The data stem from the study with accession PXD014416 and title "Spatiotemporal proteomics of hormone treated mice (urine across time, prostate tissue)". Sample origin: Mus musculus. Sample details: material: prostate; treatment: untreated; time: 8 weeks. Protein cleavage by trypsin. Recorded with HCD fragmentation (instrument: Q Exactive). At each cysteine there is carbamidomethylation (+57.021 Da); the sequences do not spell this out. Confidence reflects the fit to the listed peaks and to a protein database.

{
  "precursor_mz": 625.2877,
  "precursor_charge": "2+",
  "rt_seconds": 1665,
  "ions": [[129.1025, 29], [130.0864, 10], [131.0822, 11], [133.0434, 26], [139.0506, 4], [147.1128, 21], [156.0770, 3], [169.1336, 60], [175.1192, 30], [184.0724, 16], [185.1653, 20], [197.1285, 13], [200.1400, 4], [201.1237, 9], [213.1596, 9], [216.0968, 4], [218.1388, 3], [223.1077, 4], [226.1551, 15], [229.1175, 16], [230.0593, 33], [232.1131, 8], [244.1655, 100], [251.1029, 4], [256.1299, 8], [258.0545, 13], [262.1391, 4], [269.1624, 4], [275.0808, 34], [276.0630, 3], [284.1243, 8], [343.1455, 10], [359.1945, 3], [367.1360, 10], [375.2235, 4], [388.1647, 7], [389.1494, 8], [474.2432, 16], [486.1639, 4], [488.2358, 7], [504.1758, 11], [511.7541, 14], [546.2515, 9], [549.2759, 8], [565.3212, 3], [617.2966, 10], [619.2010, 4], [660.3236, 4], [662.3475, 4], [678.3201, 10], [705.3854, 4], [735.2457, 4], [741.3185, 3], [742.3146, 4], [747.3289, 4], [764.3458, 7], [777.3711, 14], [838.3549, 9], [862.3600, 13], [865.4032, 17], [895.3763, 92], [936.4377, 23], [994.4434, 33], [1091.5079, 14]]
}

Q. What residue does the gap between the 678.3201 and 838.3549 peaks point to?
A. The gap amounts to 160.0348; the matching residue is cysteine (C) with carbamidomethylation at residue mass 160.0306.

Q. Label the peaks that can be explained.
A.
| m/z | ion |
|---|---|
| 175.1192 | y1 +R |
| 549.2759 | y4 +TIC |
| 678.3201 | y5 +E |
| 838.3549 | y6 +C |
| 895.3763 | y7 +G |
| 994.4434 | y8 +V |
| 1091.5079 | y9 +P |
| 546.2515 | y9++ |
| 256.1299 | b3 +SAP |
| 131.0822 | a2 |
| 133.0434 | imm C(cam) |

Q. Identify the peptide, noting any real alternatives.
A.
* SAPVGCETICR	near certain, 99%

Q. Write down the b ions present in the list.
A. b3.

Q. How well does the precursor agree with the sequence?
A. The error is +1.4 ppm, given a calculated m/z of 625.2868.